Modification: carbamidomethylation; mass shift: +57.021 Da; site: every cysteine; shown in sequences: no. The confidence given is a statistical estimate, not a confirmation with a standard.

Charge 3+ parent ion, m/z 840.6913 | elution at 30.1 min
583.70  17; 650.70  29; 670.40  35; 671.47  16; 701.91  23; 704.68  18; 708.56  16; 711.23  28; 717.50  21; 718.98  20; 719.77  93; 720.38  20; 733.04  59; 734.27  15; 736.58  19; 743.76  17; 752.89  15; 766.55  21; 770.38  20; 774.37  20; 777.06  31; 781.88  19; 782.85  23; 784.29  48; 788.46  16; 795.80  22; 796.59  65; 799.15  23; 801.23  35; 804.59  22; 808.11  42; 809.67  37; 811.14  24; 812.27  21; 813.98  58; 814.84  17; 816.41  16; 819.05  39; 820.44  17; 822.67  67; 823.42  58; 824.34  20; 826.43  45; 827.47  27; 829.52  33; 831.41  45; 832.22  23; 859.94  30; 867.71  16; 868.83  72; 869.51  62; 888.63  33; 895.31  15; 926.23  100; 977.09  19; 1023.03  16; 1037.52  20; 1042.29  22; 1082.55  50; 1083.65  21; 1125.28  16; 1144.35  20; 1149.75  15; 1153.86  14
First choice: TNPEDINPSNPTDDDVSSGSSSER (prob. 90%)
PTMs: none; Chemical formula: C98H154N30O48; Monoisotopic mass: 2519.0532 Da; Backbone bonds with an ion: 7 of 23; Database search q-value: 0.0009; From protein: CD44 antigen (CD44, Q28284); Protein positions: 156-179; Taxon: Canis lupus; Residues the ladder does not order: T1-I6, P11-D15, S17-R24
Ion assignments: 926.23 -> y18++, 719.77 -> y14++, 868.83 -> y17++, 796.59 -> y8, 1082.55 -> b10, 784.29 -> b7, 670.40 -> b6, 777.06 -> y15++, 1083.65 -> b10 M+1, 820.44 -> y16++, 895.31 -> y9

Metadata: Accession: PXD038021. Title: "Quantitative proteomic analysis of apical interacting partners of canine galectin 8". The origin of the sample is Canis lupus familiaris. Experimental condition: treatment: GST-galectin 8 pull-down; extract: apical biotinylation and two-step affinity purification. The proteins underwent trypsin digestion. Run on LTQ Orbitrap Elite, fragmented with CID. Fragment masses are of low resolution, good to about 0.5 m/z.